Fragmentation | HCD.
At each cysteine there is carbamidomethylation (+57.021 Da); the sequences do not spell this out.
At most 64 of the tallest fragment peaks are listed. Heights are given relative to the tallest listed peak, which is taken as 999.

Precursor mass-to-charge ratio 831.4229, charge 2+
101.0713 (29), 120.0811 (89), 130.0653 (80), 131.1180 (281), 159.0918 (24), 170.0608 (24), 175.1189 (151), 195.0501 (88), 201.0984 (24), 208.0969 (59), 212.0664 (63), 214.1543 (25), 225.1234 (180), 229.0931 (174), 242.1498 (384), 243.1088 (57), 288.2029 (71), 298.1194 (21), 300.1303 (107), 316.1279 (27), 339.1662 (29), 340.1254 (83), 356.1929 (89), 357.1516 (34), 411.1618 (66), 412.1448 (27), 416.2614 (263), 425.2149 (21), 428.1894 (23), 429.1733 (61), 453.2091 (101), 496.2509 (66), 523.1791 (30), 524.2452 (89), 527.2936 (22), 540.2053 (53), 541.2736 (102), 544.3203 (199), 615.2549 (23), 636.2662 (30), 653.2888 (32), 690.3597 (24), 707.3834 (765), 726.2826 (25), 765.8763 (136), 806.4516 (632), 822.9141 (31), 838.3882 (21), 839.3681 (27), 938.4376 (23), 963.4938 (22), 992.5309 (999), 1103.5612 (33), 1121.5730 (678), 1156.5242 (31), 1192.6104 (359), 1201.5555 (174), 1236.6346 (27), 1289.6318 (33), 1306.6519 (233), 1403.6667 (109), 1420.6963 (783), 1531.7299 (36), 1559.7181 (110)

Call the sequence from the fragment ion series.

Precursor (2+) at m/z 831.4229: neutral mass 1660.831 Da.

Here is the y series, read from the C-terminus and starting from water plus a proton (19.018):
y1 175.1189: +156.1011 = R
y2 288.2029: +113.0840 = L/I
y? 416.2614: +128.0585 = a gap consistent with Q, or A + G
y? 544.3203: +128.0589 = Q
y? 707.3834: +163.0631 = Y
y? 806.4516: +99.0682 = V
y? 992.5309: +186.0793 = W
y? 1121.5730: +129.0421 = E
y? 1192.6104: +71.0374 = A
y? 1306.6519: +114.0415 = N
y? 1420.6963: +114.0444 = N
The gap from the last y ion to the whole peptide (MH+) is 241.14, which corresponds to a gap consistent with L/I + Q

The b-ion series, read from the N-terminus, with a start of 1.007 (one proton):
b2 242.1498: +241.1425 = a gap consistent with L/I + Q
b3 356.1929: +114.0431 = N
b5 541.2736: +185.0807 = a gap consistent with A + N, or G + Q

The steps fix {241.1425}NNAEWVYQ{128.0585}LR, where a mass stands for residues that they leave open. L is written for L/I.

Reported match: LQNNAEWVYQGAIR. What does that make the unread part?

241.1425 Da is LQ, whose residues add up to 241.143.
128.0585 Da is GA, whose residues add up to 128.059.
Whole peptide: calculated 1660.832 Da, measured 1660.831.

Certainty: very strong, 99%
Ion assignments: y(1) at 175.1189, y(2) at 288.2029, y(4) at 416.2614, y(5) at 544.3203, y(6) at 707.3834, y(7) at 806.4516, y(8) at 992.5309, y(9) at 1121.5730, y(10) at 1192.6104, y(11) at 1306.6519, y(12) at 1420.6963, b(2) at 242.1498, b(3) at 356.1929, b(5) at 541.2736, y(5)-NH3 at 527.2936, y(6)-NH3 at 690.3597, y(9)-H2O at 1103.5612, y(11)-NH3 at 1289.6318, y(12)-NH3 at 1403.6667, y(13)-NH3 at 1531.7299, y(13)-H2O²⁺ at 765.8763, b(2)-NH3 at 225.1234, b(3)-NH3 at 339.1662, b(4)-NH3 at 453.2091, b(5)-NH3 at 524.2452, b(6)-NH3 at 653.2888, b(7)-H2O at 838.3882, b(7)-NH3 at 839.3681, b(8)-NH3 at 938.4376, a(2) at 214.1543, parent-NH3²⁺ at 822.9141, int. NN-CO at 201.0984, int. NN at 229.0931, int. QN at 243.1088, int. EW-H2O at 298.1194, int. NNA at 300.1303, int. EW at 316.1279, int. QNN at 357.1516, int. QNNA at 428.1894, int. NNAE at 429.1733, imm. Q at 101.0713, imm. W at 159.0918